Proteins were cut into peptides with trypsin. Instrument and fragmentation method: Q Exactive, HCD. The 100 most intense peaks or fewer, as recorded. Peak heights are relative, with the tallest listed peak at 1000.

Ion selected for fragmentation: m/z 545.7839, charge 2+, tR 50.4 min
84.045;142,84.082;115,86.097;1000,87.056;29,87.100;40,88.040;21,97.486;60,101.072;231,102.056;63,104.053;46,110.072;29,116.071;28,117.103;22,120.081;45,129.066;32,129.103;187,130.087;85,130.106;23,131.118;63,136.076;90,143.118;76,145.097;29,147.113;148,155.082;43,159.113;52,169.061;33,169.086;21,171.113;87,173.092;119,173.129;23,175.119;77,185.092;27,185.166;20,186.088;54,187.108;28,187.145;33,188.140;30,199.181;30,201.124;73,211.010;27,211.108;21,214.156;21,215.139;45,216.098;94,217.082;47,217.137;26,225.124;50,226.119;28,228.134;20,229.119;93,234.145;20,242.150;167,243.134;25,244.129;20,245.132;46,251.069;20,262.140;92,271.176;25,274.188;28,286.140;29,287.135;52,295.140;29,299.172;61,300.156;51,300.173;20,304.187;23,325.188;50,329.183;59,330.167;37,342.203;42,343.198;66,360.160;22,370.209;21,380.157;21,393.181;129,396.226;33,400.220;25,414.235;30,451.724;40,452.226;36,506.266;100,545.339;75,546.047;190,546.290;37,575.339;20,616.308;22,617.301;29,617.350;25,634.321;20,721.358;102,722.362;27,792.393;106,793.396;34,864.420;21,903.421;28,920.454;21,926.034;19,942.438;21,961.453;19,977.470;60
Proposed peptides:
1. LGQASQLMDK 0.99
Mods: none | Theoretical neutral mass: 1089.5488 Da | Precursor mass error: +4.0 ppm | Bonds covered: 9 of 9 | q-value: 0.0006 | Stretches of unproven order: none
Fragment ions: {"147.113": "y1", "262.140": "y2", "393.181": "y3", "506.266": "y4", "634.321": "y5", "721.358": "y6", "792.393": "y7", "920.454": "y8", "977.470": "y9", "171.113": "b2", "299.172": "b3", "370.209": "b4", "129.103": "y1-H2O", "130.087": "y1-NH3", "244.129": "y2-H2O", "616.308": "y5-H2O", "617.301": "y5-NH3", "903.421": "y8-NH3", "451.724": "y8-H2O++", "143.118": "a2", "271.176": "a3", "287.135": "int. QAS", "329.183": "int. SQL", "360.160": "int. LMD", "400.220": "int. ASQL", "84.045": "Imm-Q-NH3", "84.082": "Imm-K-NH3", "86.097": "Imm-L/I", "88.040": "Imm-D", "101.072": "Imm-Q", "104.053": "Imm-M", "87.100": "Imm-L/I M+1", "130.106": "y1-H2O M+1", "300.173": "b3 M+1", "452.226": "y8-H2O++ M+1", "722.362": "y6 M+1", "793.396": "y7 M+1"}